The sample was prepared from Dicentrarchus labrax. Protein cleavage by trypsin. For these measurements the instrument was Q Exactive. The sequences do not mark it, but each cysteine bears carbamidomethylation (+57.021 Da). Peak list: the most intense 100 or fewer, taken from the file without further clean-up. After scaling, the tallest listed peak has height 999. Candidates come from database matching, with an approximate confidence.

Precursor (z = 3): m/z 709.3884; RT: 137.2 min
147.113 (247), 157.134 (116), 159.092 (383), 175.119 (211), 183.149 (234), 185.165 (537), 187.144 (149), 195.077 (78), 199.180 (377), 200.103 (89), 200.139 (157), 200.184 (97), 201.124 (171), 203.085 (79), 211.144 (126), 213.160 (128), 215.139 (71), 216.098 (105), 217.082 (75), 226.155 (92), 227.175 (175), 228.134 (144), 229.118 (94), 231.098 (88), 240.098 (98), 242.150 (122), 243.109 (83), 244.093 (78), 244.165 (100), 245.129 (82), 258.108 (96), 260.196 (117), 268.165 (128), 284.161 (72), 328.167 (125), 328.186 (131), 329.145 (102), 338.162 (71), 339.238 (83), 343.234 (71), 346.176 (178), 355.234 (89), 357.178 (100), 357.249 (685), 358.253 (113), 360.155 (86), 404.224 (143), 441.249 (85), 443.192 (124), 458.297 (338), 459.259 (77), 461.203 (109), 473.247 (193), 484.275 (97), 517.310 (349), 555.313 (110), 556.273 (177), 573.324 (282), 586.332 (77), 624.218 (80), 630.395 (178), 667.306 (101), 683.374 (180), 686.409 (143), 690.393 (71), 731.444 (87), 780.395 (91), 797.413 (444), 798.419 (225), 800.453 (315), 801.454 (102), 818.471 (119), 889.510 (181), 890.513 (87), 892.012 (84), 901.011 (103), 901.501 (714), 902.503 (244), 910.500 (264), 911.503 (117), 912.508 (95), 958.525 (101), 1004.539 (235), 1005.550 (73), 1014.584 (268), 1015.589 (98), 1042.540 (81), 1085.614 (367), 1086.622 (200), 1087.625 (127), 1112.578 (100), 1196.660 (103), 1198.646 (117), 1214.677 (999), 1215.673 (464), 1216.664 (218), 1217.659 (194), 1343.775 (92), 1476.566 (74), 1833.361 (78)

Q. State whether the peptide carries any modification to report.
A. Negative.

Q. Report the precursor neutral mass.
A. 2125.143 Da, which is the difference m/z − 1.00728 multiplied by 3.

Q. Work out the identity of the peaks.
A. 147.113 is y1; 199.180 is a2; 200.184 is a2 M+1; 227.175 is b2; 260.196 is y2; 329.145 is QEA internal; 339.238 is y3-H2O; 355.234 is b3; 357.249 is y3; 358.253 is y3 M+1; 443.192 is EAQN internal; 458.297 is y4; 484.275 is b4; 555.313 is b5; 573.324 is y5; 683.374 is b6; 686.409 is y6; 780.395 is b7-NH3; 797.413 is b7; 798.419 is b7 M+1; 800.453 is y7; 801.454 is y7 M+1; 901.501 is y8; 902.503 is y8 M+1; 910.500 is b8; 911.503 is b8 M+1; 912.508 is b8 M+2; 1014.584 is y9; 1015.589 is y9 M+1; 1085.614 is y10; 1086.622 is y10 M+1; 1087.625 is y10 M+2; 1112.578 is b10; 1198.646 is y11-H2O

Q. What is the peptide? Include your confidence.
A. ILQEAQNLMALTNIDTPLK (prob. 99%)

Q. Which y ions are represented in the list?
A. y1, y2, y3, y4, y5, y6, y7, y8, y9 and y10.

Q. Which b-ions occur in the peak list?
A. b2, b3, b4, b5, b6, b7, b8 and b10.

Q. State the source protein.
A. Cell division cycle 5-like protein (A0A8C4HFS6), residues 364 to 382 (other genes whose proteins hold it: 4).